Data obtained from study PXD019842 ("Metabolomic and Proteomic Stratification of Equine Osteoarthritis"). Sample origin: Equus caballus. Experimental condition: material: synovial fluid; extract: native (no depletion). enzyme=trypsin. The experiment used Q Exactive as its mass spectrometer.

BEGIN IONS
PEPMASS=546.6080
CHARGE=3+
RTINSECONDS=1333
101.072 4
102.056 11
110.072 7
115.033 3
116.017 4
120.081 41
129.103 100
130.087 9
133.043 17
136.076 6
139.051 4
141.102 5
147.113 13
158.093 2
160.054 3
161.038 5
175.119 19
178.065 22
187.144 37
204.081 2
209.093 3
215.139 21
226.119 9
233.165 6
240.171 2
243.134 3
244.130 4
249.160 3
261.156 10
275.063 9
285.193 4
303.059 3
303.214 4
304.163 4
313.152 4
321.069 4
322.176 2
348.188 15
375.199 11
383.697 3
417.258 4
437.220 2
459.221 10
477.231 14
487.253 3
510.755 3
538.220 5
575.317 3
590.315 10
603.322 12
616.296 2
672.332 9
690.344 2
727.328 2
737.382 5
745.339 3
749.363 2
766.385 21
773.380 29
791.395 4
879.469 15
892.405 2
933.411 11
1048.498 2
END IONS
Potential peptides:
1) (cam)-VKKDDEEFIESNK, probability 55%
2) VK(cam)KDDEEFIESNK, probability 15%
Measured neutral mass: 1636.802 Da
Fragment assignments under the best match:
129.103 a1
120.081 immonium F
348.188 y3
477.231 y4
147.113 y1
102.056 immonium E
459.221 y4-H2O
261.156 y2
590.315 y5
130.087 y1-NH3
737.382 y6
244.130 y2-NH3
285.193 b2
487.253 internal KKDD
1048.498 b8
322.176 b5++